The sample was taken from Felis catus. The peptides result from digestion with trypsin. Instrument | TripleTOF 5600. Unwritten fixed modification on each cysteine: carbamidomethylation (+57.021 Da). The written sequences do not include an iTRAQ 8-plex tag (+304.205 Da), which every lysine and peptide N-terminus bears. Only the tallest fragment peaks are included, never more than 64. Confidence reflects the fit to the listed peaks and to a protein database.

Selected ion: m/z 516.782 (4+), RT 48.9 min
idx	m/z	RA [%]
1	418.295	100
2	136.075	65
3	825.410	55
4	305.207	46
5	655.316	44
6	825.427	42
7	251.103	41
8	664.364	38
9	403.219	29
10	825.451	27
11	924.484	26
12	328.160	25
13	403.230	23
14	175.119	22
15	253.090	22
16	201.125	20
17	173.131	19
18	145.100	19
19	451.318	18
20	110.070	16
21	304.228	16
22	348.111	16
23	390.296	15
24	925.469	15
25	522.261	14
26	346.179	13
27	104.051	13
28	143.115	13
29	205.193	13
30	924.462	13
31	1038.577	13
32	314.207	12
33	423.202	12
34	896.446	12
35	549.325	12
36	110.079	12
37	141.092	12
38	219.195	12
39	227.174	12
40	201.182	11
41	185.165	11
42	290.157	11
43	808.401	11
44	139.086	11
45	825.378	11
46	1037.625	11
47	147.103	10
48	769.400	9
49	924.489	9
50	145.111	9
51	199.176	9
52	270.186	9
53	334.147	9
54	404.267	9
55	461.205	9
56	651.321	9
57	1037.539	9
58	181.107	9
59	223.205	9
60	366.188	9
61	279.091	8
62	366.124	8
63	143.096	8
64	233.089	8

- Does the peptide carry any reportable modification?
  None.

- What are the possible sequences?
  LMDYSLLVGIHDVER [confident]

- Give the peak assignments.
  imm M: 104.05
imm H: 110.07
imm Y: 136.08
y1: 175.12
internal SLL: 314.21
y5++: 328.16
y3: 403.23
b1: 418.30
y5: 655.32
b3: 664.36
y7-NH3: 808.40
y7: 825.43
b5-H2O: 896.45
y8: 924.49

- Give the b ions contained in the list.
  b1 and b3.

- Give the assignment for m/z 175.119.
  m/z 175.119 is identified as y1, representing the last residue (R), charge 1+.

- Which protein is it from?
  Phosphatidylinositol 5-phosphate 4-kinase type-2 alpha (PIP4K2A, A0ABI7Y9Z0), residues 286 to 300.

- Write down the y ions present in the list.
  y1, y3, y5, y7 and y8.